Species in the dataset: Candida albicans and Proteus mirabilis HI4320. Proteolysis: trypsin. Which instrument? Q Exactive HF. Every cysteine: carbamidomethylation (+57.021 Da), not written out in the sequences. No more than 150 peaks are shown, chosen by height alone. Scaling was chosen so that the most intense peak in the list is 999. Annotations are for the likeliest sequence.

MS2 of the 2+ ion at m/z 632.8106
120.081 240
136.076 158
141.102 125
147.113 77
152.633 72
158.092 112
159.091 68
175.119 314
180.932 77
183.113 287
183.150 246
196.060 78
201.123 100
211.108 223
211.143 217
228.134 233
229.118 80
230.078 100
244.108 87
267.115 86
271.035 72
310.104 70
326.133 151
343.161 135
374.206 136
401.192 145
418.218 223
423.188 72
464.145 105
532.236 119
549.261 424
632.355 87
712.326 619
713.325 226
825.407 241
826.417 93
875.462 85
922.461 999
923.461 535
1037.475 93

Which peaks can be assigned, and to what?
175.119,y1 +R
418.218,y3 +GW
549.261,y4 +M
712.326,y5 +Y
825.407,y6 +L
922.461,y7 +P
228.134,b2 +LN
343.161,b3 +D
158.092,y1-NH3
401.192,y3-NH3
532.236,y4-NH3
211.108,b2-NH3
326.133,b3-NH3
423.188,b4-NH3
183.150,internal PL-CO
211.143,internal PL
230.078,internal ND
244.108,internal GW
374.206,internal PLY
136.076,imm(Y)
159.091,imm(W)
713.325,y5 M+1
826.417,y6 M+1
923.461,y7 M+1

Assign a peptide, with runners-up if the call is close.
LNDPLYMGWR
Reliability: 0.99

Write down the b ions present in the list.
b2 and b3.

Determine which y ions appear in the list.
y1, y3, y4, y5, y6 and y7.

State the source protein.
NAD-dependent malic enzyme (maeA, B4ESY2, Proteus mirabilis), residues 205 to 214.

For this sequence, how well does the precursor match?
The calculated m/z comes out at 632.8108, for an error of -0.3 ppm.